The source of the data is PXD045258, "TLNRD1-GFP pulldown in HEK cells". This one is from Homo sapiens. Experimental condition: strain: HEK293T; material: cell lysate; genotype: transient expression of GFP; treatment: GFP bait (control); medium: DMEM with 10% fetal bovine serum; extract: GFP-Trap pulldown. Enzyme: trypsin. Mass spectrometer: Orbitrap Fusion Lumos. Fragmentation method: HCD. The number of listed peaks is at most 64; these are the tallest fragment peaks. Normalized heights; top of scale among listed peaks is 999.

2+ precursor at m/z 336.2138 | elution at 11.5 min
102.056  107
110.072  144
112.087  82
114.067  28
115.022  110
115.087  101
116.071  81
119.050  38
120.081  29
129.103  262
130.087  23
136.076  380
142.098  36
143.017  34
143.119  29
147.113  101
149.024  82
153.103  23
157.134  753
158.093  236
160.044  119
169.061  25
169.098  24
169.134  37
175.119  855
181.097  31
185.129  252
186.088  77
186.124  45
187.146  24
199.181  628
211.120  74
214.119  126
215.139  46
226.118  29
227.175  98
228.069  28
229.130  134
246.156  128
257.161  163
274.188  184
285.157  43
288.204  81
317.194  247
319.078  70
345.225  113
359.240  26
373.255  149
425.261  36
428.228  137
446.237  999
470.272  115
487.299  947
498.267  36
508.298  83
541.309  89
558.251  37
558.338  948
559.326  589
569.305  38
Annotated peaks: {"imm(R-NH3)": 112.087, "a2": 157.134, "y1-NH3": 158.093, "y1": 175.119, "b2": 185.129, "y2-NH3": 229.130, "y2": 246.156, "y3": 317.194, "y5-NH3": 470.272, "y5": 487.299, "y6-NH3": 541.309, "y6": 558.338}
Assignment: LAGLAAR
Probability: 98%
Chemical formula: C29H54N10O8 | Matched intensity: 45% | Bond coverage: 5 of 6 | Protein: Aminomethyltransferase, mitochondrial (AMT, P48728) | Organism: Homo sapiens